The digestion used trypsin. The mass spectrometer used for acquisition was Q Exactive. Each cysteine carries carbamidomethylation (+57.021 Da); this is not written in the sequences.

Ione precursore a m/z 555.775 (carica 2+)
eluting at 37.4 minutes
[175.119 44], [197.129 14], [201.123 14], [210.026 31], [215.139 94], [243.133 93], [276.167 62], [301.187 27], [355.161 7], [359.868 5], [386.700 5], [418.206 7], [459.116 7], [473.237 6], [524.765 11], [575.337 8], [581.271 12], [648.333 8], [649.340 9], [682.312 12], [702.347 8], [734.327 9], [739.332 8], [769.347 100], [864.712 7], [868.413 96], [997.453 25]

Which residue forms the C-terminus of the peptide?
Arginine, R.

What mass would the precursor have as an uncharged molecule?
1109.535 Da, obtained as 2 × (m/z − 1.00728).

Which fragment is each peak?
| m/z | ion |
|---|---|
| 175.119 | y1 |
| 215.139 | a2 |
| 243.133 | b2 |
| 418.206 | y3 |
| 581.271 | y4 |
| 682.312 | y5 |
| 769.347 | y6 |
| 868.413 | y7 |
| 997.453 | y8 |

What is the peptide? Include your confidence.
LEVSTYNER
Probability: 0.99

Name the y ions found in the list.
y1, y3, y4, y5, y6, y7 and y8.

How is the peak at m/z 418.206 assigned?
m/z 418.206 represents y3, namely the last 3 residues (NER), charge 1+.